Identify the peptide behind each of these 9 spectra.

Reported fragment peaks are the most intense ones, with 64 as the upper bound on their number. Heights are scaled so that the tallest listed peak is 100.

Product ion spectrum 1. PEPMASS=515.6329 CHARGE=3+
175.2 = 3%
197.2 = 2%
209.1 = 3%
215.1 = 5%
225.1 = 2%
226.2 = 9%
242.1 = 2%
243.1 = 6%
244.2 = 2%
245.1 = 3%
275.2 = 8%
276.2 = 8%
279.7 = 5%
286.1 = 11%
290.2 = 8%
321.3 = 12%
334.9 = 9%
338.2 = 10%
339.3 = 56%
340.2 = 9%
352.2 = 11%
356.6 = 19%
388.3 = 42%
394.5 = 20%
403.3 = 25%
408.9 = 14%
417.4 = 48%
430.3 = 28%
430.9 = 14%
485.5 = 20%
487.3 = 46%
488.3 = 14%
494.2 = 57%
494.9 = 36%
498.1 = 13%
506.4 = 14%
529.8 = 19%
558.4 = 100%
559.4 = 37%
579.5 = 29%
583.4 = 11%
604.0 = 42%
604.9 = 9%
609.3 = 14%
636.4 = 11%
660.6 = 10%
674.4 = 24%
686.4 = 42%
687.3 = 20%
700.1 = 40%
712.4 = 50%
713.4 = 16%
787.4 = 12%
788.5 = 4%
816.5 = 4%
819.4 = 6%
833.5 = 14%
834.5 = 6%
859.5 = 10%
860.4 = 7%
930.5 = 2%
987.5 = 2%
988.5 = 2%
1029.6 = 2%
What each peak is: y5 = 558.4 | b8^2 = 494.2 | b3 = 339.3 | b6 = 712.4 | y7^2 = 417.4 | y4 = 487.3 | y6 = 686.4 | y10^2 = 604.0 | y3 = 388.3 | b12^2 = 700.1 | y5 M+1 = 559.4 | b10^2 = 579.5 | b7^2 = 430.3 | y6 M+1 = 687.3 | b9^2 = 529.8 | b6^2 = 356.6 | b6 M+1 = 713.4 | y4 M+1 = 488.3 | y7 = 833.5 | b3-H2O = 321.3 | b5 = 583.4 | b7 = 859.5 | y11^2 = 660.6 | b2 = 226.2 | y2 = 275.2 | b7 M+1 = 860.4 | y7 M+1 = 834.5 | y5^2 = 279.7 | y7-NH3 = 816.5 | b2-NH3 = 209.1 | b8 = 987.5
Matches:
* KPIPFEFQAVIQK	0.99

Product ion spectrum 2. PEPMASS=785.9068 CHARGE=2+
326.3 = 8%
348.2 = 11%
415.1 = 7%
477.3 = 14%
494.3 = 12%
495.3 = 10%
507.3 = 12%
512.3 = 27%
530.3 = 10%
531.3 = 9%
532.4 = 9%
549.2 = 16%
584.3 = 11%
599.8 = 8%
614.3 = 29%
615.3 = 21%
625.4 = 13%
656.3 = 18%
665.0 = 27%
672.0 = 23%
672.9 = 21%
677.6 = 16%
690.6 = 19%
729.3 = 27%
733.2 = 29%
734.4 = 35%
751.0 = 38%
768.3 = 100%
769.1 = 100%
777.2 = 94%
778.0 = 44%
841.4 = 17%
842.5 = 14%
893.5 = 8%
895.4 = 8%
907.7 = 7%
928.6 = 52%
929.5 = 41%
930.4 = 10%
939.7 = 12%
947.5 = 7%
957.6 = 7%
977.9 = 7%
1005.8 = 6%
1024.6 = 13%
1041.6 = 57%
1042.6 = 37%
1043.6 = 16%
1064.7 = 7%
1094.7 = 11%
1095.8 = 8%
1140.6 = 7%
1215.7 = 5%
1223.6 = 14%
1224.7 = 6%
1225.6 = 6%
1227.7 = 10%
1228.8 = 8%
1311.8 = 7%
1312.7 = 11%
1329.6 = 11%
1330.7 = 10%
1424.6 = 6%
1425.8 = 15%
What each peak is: prec-H2O^2 = 777.2 | y9 = 1041.6 | y8 = 928.6 | y9 M+1 = 1042.6 | y5 = 614.3 | b5-H2O = 512.3 | y12^2 = 665.0 | y7 = 841.4 | y4 = 477.3 | b11 = 1223.6 | y9-NH3 = 1024.6 | b6-H2O = 625.4 | b9-H2O = 939.7 | b10 = 1094.7 | y3 = 348.2 | y11 = 1227.7 | b5 = 530.3 | b3-H2O = 326.3 | b10 M+1 = 1095.8 | y11 M+1 = 1228.8 | y10 = 1140.6 | b9 = 957.6 | y12-NH3 = 1311.8 | b11 M+1 = 1224.7
Matches:
* EITSVLSNLHESNK	0.99

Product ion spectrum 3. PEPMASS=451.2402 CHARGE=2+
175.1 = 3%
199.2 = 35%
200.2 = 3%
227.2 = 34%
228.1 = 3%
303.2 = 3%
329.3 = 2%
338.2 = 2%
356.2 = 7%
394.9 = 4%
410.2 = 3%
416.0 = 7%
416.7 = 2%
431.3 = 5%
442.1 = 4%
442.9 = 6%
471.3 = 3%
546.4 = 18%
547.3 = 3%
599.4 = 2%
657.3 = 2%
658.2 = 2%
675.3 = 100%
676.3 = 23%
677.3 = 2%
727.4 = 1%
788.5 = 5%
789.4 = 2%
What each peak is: y5 = 675.3 | a2 = 199.2 | b2 = 227.2 | y5 M+1 = 676.3 | y4 = 546.4 | b3 = 356.2 | y3 = 431.3 | y6 = 788.5 | y6^2 = 394.9 | y2 = 303.2 | y4 M+1 = 547.3 | b4 = 471.3 | y1 = 175.1 | y5-H2O = 657.3 | b3-H2O = 338.2 | y6 M+1 = 789.4 | b5 = 599.4 | b6 = 727.4
Matches:
* LLEDQQR	0.99

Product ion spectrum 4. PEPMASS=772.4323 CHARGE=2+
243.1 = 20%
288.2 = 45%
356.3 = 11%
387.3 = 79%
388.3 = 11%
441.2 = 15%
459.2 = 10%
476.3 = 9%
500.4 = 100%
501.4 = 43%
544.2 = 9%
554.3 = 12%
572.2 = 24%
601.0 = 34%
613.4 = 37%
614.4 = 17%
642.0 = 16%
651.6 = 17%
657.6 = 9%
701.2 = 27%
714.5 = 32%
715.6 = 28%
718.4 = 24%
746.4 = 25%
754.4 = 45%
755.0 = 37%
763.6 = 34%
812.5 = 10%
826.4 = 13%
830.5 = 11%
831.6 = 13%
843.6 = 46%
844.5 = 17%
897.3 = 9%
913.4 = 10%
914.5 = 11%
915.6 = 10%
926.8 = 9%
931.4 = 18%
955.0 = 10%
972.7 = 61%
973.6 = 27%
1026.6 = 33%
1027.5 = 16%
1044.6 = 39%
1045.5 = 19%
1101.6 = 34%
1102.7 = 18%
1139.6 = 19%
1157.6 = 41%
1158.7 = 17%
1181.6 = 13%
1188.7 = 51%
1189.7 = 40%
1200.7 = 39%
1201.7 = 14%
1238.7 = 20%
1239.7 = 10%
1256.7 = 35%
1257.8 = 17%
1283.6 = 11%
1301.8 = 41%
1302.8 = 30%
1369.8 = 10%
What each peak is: y4 = 500.4 | y3 = 387.3 | y8 = 972.7 | y10 = 1188.7 | y7 = 843.6 | y2 = 288.2 | y4 M+1 = 501.4 | y11 = 1301.8 | b10 = 1157.6 | y10 M+1 = 1189.7 | b9 = 1044.6 | y5 = 613.4 | b11 = 1256.7 | prec-H2O^2 = 763.6 | y9 = 1101.6 | b9-H2O = 1026.6 | y6 = 714.5 | y11 M+1 = 1302.8 | b6 = 701.2 | y8 M+1 = 973.6 | b5 = 572.2 | b11-H2O = 1238.7 | b2 = 243.1 | b10-H2O = 1139.6 | b9 M+1 = 1045.5 | y9 M+1 = 1102.7 | b8 = 931.4 | y7 M+1 = 844.5 | b10 M+1 = 1158.7 | y11^2 = 651.6 | y5 M+1 = 614.4 | b11 M+1 = 1257.8 | b9-H2O M+1 = 1027.5 | b5-H2O = 554.3 | y3 M+1 = 388.3 | b7 = 830.5 | b3 = 356.3 | b11-H2O M+1 = 1239.7 | b8-H2O = 913.4 | b12 = 1369.8
Matches:
* IELSEEETLLVIR	0.99

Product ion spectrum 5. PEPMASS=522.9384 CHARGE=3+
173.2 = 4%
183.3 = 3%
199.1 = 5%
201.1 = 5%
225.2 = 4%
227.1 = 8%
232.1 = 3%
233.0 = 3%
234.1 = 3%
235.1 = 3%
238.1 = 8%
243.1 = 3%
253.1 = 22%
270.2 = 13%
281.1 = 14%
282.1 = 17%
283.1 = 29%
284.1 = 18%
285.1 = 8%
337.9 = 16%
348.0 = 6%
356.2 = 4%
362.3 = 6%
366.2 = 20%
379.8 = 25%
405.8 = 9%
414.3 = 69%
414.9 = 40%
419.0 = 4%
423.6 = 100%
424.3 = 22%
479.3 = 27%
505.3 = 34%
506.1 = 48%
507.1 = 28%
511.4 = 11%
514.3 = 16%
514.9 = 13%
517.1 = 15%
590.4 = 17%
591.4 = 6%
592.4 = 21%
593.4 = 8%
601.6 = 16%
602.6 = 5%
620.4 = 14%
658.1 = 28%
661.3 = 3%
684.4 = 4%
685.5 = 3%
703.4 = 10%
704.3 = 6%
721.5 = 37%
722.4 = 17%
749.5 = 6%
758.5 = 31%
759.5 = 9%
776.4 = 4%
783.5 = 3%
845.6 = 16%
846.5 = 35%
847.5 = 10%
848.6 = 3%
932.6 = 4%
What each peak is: y7^2 = 423.6 | y7-H2O^2 = 414.9 | b6 = 721.5 | y7 = 846.5 | y7^3 = 283.1 | y11^2 = 658.1 | b4 = 479.3 | b2 = 253.1 | b5 = 592.4 | b3 = 366.2 | b6 M+1 = 722.4 | y10^2 = 601.6 | prec-H2O^3 = 517.1 | y5 = 620.4 | y7 M+1 = 847.5 | b6-H2O = 703.4 | b5 M+1 = 593.4 | y6 = 749.5 | y3 = 362.3 | a2 = 225.2 | y2 = 234.1
Matches:
* DHLIIEPEEEKSK	0.99

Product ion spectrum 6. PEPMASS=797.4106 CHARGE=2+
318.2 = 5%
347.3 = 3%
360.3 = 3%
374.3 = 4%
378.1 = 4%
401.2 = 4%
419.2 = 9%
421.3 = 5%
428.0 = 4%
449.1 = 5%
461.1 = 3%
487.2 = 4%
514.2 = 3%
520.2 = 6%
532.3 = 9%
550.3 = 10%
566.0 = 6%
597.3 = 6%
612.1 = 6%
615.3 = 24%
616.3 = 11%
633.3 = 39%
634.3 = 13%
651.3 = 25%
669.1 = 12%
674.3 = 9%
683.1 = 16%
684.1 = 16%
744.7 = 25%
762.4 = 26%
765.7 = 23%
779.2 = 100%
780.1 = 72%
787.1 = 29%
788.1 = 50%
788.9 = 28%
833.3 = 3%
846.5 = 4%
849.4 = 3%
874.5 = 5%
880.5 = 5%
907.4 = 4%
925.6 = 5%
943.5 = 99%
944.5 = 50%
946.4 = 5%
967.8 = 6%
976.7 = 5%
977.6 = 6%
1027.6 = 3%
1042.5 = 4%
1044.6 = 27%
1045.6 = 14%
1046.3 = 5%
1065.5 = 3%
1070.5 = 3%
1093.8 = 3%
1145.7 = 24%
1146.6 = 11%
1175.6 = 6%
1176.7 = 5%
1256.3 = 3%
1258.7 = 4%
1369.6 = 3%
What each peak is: y9 = 943.5 | y9 M+1 = 944.5 | prec-H2O^2 = 788.1 | b6-H2O = 633.3 | y10 = 1044.6 | y14^2 = 762.4 | b6 = 651.3 | y11 = 1145.7 | y10 M+1 = 1045.6 | b6-H2O M+1 = 634.3 | y11 M+1 = 1146.6 | b5 = 550.3 | y5 or b5-H2O = 532.3 | y4 = 419.2 | b11 = 1175.6 | b3-H2O = 318.2 | y9-H2O = 925.6 | a4 = 421.3 | b11 M+1 = 1176.7 | b4 = 449.1 | y12 = 1258.7 | y8 = 846.5 | y4-H2O = 401.2 | y10-NH3 = 1027.6
Matches:
* ATYLTTPEANIGSQK	0.99

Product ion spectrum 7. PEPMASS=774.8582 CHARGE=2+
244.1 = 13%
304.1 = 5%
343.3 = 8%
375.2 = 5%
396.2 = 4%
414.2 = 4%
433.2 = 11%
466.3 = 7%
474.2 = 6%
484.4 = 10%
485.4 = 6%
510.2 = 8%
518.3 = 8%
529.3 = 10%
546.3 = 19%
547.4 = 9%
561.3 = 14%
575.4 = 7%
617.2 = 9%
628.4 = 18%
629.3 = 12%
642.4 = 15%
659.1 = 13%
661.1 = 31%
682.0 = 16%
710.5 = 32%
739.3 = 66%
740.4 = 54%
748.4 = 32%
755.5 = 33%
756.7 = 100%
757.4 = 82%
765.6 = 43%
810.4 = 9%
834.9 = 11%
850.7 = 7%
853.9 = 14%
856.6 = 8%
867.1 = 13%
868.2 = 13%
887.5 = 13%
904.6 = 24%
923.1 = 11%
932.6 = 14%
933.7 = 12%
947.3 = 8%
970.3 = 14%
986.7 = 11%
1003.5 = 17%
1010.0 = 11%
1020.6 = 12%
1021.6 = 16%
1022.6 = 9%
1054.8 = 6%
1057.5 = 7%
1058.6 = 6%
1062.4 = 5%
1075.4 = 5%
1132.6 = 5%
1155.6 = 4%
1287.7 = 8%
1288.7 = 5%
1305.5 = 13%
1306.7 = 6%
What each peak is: prec-H2O^2 = 765.6 | y13^2 = 710.5 | b5 = 546.3 | y9 = 1003.5 | b9-H2O = 970.3 | y5 = 561.3 | y2 = 244.1 | b12 = 1305.5 | a6 = 617.2 | b5 M+1 = 547.4 | a5 = 518.3 | y3 = 343.3 | b10-H2O = 1057.5 | b12 M+1 = 1306.7 | y4 = 474.2 | b10 = 1075.4 | y10 = 1132.6
Matches:
* EASEEVDDLSMVPK	0.99

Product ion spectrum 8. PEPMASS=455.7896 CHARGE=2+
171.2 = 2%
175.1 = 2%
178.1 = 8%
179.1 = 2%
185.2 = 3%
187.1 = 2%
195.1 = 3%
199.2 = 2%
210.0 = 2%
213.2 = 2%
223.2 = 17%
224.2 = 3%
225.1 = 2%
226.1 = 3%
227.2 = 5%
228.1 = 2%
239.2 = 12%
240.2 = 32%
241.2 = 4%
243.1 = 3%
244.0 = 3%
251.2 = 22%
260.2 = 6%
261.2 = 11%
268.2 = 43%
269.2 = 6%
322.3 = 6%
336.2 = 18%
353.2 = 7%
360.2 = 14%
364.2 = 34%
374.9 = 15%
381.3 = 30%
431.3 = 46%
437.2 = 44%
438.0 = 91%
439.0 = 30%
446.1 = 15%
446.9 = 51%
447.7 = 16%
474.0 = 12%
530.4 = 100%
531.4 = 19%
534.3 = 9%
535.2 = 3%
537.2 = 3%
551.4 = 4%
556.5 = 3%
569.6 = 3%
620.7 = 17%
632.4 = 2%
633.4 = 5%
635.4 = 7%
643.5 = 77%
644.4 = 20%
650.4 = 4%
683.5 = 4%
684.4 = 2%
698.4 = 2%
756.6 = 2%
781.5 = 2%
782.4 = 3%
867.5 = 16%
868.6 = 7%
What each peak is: prec-H2O^2 = 446.9 | b4 = 437.2 | y3 = 360.2 | y4 = 474.0 | y2 = 261.2 | b5-NH3 = 534.3 | b2 = 227.2 | b6-NH3 = 633.4 | b5 = 551.4 | b6 = 650.4 | y2-H2O = 243.1 | b5-NH3 M+1 = 535.2 | b6-H2O = 632.4 | a2 = 199.2
Matches:
* LLPINVNK	0.85

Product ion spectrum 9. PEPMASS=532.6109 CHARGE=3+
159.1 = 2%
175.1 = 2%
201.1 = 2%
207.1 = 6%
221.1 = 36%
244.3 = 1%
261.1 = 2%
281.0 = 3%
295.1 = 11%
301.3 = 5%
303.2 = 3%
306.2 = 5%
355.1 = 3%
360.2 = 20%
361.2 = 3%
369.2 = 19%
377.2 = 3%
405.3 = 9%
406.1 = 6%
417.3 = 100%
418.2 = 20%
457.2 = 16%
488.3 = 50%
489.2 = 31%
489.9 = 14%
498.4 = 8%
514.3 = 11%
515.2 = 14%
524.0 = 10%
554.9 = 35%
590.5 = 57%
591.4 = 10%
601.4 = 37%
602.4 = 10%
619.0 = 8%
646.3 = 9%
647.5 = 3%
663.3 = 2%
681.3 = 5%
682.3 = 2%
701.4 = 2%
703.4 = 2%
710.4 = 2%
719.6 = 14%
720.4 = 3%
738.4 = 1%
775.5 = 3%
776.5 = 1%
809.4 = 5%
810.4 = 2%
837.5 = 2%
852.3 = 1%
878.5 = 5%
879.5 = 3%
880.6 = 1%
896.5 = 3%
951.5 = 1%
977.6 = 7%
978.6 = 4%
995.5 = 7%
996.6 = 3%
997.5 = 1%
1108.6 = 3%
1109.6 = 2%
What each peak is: y4 = 417.3 | b12^2 = 590.5 | y5 = 488.3 | y6 = 601.4 | b11^2 = 554.9 | y4 M+1 = 418.2 | y3 = 360.2 | y14^2 = 719.6 | y6 M+1 = 602.4 | b4 = 405.3 | y13^2 = 646.3 | b10^2 = 498.4 | b13^2 = 619.0 | b10-H2O = 977.6 | b10 = 995.5 | b3 = 306.2 | y6^2 = 301.3 | b8 = 809.4 | b9-H2O = 878.5 | b6 = 681.3 | b10-H2O M+1 = 978.6 | y2 = 303.2 | b11 = 1108.6 | b10 M+1 = 996.6 | b9-H2O M+1 = 879.5 | b9 = 896.5 | y3 M+1 = 361.2 | b6 M+1 = 682.3 | b2 = 159.1 | b8 M+1 = 810.4 | y1 = 175.1 | b11 M+1 = 1109.6 | b7 = 738.4
Matches:
* SAFVEFGASVIAGGQR	0.99

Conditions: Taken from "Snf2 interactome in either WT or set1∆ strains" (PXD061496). The sample derives from Saccharomyces cerevisiae. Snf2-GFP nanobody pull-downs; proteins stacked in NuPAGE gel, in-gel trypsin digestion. Protein cleavage by trypsin. Instrument | Orbitrap Fusion. Fragment masses are of low resolution, good to about 0.5 m/z.